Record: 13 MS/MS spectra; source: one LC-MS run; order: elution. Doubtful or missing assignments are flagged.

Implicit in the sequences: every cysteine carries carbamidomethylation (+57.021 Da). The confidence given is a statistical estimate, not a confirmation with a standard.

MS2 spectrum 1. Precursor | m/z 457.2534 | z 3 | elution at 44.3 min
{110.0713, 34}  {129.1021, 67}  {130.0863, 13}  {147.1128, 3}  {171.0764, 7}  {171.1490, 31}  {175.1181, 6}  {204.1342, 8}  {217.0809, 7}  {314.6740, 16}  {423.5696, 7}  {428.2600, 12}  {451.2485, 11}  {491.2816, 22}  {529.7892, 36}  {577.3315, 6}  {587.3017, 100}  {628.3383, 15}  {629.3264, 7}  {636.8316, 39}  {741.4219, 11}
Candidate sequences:
1. TDKNGIIHTSVGK	99%
Bond coverage: 7 of 12 | Order taken from the database: K3-I6, T9-V11
Annotation:
  129.1021 y1-H2O
  110.0713 imm(H)
  491.2816 y5
  314.6740 y6^2
  628.3383 y6
  130.0863 y1-NH3
  741.4219 y7
  451.2485 prec-H2O^3
  204.1342 y2
  423.5696 y12^3
  629.3264 b6
  217.0809 b2
  577.3315 y11^2
  147.1128 y1

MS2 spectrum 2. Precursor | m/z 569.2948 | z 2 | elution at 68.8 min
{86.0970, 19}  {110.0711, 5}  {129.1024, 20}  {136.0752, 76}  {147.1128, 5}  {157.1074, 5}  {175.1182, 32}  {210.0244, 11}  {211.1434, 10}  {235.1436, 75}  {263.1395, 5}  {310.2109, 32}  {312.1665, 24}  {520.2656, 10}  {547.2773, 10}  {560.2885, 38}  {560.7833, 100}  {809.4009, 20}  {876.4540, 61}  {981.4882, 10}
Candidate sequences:
1. RTYIGSMPGR	90%
Bond coverage: 3 of 9 | Order taken from the database: T2-M7, P8-G9
Annotation:
  560.7833 prec-NH3^2
  136.0752 imm(Y)
  560.2885 prec-H2O^2
  175.1182 y1
  312.1665 y3-NH3
  809.4009 b7
  86.0970 imm(L/I)
  981.4882 y9
  157.1074 y1-H2O

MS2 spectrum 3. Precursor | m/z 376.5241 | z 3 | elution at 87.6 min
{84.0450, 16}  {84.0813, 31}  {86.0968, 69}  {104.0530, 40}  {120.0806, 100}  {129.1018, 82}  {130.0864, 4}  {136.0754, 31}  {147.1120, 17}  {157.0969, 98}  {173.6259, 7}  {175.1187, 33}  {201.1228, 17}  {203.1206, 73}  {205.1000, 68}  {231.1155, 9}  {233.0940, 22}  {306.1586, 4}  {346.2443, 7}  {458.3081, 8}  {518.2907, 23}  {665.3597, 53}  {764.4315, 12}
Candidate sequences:
1. TMMVFGDAKK	99%
Bond coverage: 6 of 9 | Order taken from the database: T1-M2, G6-D7, A8-K9
Annotation:
  120.0806 imm(F)
  129.1018 y1-H2O
  203.1206 internal-MV-CO
  205.1000 a2
  665.3597 y6
  104.0530 imm(M)
  84.0813 imm(K-NH3)
  518.2907 y5
  233.0940 b2
  147.1120 y1
  764.4315 y7
  231.1155 internal-MV
  346.2443 y3
  173.6259 y3^2
  130.0864 y1-NH3

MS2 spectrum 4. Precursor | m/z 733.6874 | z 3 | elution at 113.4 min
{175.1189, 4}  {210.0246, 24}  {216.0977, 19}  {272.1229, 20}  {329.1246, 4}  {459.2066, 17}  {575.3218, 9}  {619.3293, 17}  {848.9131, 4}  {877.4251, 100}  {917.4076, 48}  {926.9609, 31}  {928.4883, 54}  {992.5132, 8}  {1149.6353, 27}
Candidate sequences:
1. GASMVGGCCGIGPEHIAELKR	90%
Bond coverage: 6 of 20 | Order taken from the database: G1-S3, G7-I11, G12-K20
Annotation:
  877.4251 y16^2
  926.9609 y17^2
  1149.6353 y10
  216.0977 b3
  575.3218 y10^2
  848.9131 y15^2
  175.1189 y1
  329.1246 b4-H2O

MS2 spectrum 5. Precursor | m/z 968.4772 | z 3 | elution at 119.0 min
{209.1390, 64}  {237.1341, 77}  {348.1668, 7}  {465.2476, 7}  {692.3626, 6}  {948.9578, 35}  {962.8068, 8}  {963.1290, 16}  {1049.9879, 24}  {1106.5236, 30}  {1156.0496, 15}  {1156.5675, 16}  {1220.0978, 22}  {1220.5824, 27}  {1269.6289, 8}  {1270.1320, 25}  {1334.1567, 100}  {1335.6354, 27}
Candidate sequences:
1. HVEVQVLSDGQGNAIHLGDRDCSLQR	90%
Bond coverage: 7 of 25 | Order taken from the database: H1-V2, S8-D9, G10-R26
Annotation:
  1334.1567 y24^2
  237.1341 b2
  209.1390 a2
  948.9578 y17^2
  1106.5236 y20^2
  1049.9879 y19^2
  1220.0978 y22^2
  1156.0496 y21^2
  1269.6289 y23^2
  962.8068 prec-NH3^3
  465.2476 b4
  348.1668 b3-H2O
  692.3626 b6

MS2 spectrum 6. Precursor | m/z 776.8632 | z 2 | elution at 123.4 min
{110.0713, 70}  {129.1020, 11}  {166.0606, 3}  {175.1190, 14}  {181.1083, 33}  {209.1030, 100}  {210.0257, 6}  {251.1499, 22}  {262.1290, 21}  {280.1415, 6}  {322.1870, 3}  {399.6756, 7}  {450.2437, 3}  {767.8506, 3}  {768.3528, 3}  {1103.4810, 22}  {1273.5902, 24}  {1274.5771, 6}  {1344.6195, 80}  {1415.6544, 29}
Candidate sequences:
1. HAAGIEECLAYYR	90%
Bond coverage: 5 of 12 | Order taken from the database: G4-I5, E6-Y12
Annotation:
  209.1030 b2
  1344.6195 y11
  110.0713 imm(H)
  181.1083 a2
  1415.6544 y12
  1273.5902 y10
  1103.4810 y8
  262.1290 b3-H2O
  175.1190 y1
  280.1415 b3
  768.3528 prec-NH3^2
  450.2437 b5
  767.8506 prec-H2O^2

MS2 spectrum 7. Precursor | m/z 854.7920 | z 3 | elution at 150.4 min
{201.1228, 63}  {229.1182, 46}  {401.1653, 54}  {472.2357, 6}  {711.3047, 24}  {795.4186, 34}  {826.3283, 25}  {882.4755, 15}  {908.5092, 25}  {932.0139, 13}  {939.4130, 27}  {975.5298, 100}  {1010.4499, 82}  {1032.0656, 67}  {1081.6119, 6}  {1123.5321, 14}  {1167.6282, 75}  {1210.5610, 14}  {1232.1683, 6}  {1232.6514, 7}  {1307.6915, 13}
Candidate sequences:
1. VEGDVISVQSLKDANVINQHIQR	90%
Bond coverage: 10 of 22 | Order taken from the database: G3-D4, Q9-K12, D13-V16, N18-R23
Annotation:
  975.5298 y17^2
  1167.6282 y21^2
  1032.0656 y18^2
  201.1228 a2
  401.1653 b4
  229.1182 b2
  795.4186 y6
  908.5092 y7
  882.4755 y15^2
  1307.6915 y11
  932.0139 y16^2
  1081.6119 y19^2
  1232.1683 y22^2
Apparently also in the isolation window: VALDTSIALDGYDSNR/2 at m/z 855.42, with y6 711.3047, y7 826.3283, y8 939.4130, y9 1010.4499, y10 1123.5321

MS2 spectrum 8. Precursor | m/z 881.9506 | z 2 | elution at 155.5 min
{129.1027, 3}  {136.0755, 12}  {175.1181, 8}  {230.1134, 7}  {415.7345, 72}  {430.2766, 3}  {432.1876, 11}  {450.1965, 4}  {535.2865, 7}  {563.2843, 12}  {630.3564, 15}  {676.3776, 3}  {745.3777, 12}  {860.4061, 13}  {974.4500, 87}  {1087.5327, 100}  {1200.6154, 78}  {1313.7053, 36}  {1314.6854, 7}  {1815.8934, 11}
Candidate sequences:
1. YGTQLLINDDAELAAR	50%
2. YGTQLIINDDAELAAR	50%
Mass alone cannot separate the I and L versions.
Annotation, assuming the first:
  1087.5327 y10
  974.4500 y9
  1200.6154 y11
  1313.7053 y12
  630.3564 y6
  860.4061 y8
  563.2843 b5
  136.0755 imm(Y)
  745.3777 y7
  432.1876 b4-H2O
  175.1181 y1
  230.1134 internal-TQ
  535.2865 a5
  450.1965 b4
  430.2766 y4

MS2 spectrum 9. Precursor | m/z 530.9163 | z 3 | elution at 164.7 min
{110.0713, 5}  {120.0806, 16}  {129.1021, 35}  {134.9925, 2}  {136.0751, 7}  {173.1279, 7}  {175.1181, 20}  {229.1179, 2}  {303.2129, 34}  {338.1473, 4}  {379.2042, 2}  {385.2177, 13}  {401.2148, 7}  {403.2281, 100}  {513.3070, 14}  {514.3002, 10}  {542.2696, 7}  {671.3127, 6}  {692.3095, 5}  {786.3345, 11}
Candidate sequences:
1. EHAPWALDEYGFR	99%
Bond coverage: 7 of 12 | Order taken from the database: E1-A3, P4-A6, G11-F12
Annotation:
  175.1181 y1
  120.0806 imm(F)
  786.3345 y6
  136.0751 imm(Y)
  542.2696 y4
  671.3127 y5
  692.3095 b6
  110.0713 imm(H)
  338.1473 b3
  379.2042 y3

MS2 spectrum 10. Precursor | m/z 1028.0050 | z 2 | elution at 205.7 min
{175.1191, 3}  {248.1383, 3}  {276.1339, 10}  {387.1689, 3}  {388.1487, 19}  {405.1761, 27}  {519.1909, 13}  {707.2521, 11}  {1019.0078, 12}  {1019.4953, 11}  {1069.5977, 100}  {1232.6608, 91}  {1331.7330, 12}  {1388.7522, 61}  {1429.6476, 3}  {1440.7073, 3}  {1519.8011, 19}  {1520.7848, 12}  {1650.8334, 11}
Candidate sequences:
1. QFEMMGVYPLNESVAIAR	90%
Bond coverage: 8 of 17 | Order taken from the database: Q1-F2, P9-A17
Annotation:
  1069.5977 y10
  1232.6608 y11
  1388.7522 y13
  405.1761 b3
  388.1487 b3-NH3
  1519.8011 y14
  519.1909 b4-NH3
  1019.0078 prec-H2O^2
  1331.7330 y12
  707.2521 b6-NH3
  1650.8334 y15
  1019.4953 prec-NH3^2
  276.1339 b2
  175.1191 y1
  248.1383 a2
  387.1689 b3-H2O

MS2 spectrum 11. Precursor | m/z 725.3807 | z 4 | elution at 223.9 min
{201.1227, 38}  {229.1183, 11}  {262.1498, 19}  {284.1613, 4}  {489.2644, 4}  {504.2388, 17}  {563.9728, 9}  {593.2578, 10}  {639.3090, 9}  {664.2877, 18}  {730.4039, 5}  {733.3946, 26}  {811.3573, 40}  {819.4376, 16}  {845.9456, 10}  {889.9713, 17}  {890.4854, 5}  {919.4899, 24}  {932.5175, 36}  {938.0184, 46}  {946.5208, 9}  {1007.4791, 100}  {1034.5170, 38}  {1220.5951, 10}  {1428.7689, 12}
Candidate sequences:
1. FRISDTVLKVGDQFTALPVFATDDSR	90%
Bond coverage: 9 of 25 | Order taken from the database: F1-V7, K9-Q13, F14-A16, P18-V19, T22-D24, S25-R26
Annotation:
  1007.4791 y9
  938.0184 b17-NH3^2
  811.3573 y7
  201.1227 internal-IS
  932.5175 b8
  262.1498 y2
  664.2877 y6
  889.9713 b16^2
  504.2388 y9^2
  819.4376 b7
  593.2578 y5
  845.9456 b15-NH3^2
  946.5208 b17^2
  730.4039 b13^2
Apparently also in the isolation window: DLWDSVMINDLK/2 at m/z 724.86, with b2 229.1183, y4 489.2644, y6 733.3946, y8 919.4899, y9 1034.5170, y10 1220.5951

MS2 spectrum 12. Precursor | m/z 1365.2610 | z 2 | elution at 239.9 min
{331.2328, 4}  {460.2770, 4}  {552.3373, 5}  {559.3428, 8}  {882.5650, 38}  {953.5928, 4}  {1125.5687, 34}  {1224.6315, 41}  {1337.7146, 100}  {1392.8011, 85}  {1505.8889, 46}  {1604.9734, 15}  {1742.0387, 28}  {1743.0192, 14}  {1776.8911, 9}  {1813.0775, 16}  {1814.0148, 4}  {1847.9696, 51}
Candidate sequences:
1. VLVADNAAYAHVLPENVAPLIVELAK	90%
Bond coverage: 10 of 25 | Order taken from the database: V1-Y9, P14-V17, P19-I21, L24-K26
Annotation:
  1337.7146 b13
  1392.8011 y13
  1847.9696 b18
  1505.8889 y14
  1224.6315 b12
  882.5650 y8
  1125.5687 b11
  1742.0387 y16
  1813.0775 y17
  1604.9734 y15
  559.3428 y5
  552.3373 internal-PLIVE
  460.2770 y4
  331.2328 y3
  953.5928 y9

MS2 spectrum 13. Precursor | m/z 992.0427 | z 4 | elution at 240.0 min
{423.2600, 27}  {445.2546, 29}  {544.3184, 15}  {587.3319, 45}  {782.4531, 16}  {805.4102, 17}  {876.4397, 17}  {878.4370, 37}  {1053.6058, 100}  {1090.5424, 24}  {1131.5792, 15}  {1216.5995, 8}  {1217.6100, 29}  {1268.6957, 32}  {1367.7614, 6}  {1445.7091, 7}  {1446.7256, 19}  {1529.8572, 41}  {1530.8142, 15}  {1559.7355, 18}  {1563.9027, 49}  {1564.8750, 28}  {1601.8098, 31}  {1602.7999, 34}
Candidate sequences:
1. ASREELSGSTITLTSLGALGGIVSTPVVNTPEVAIVGVNR	60%
Annotation:
  1053.6058 y10
  1563.9027 y15
  1268.6957 y12
  445.2546 y4
  1446.7256 b14
  782.4531 y15^2
  544.3184 y5
  1131.5792 b11
  1367.7614 y13

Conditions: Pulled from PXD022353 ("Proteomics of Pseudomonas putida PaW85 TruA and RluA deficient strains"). Species sampled: Pseudomonas putida KT2440. Sample details: strain: PaW85 (KT2440 isogenic); material: whole cells; genotype: truA deletion; medium: M9 glucose + casamino acids; time: mid-log phase. Digestion protease: trypsin. The instrument in this experiment was LTQ Orbitrap XL.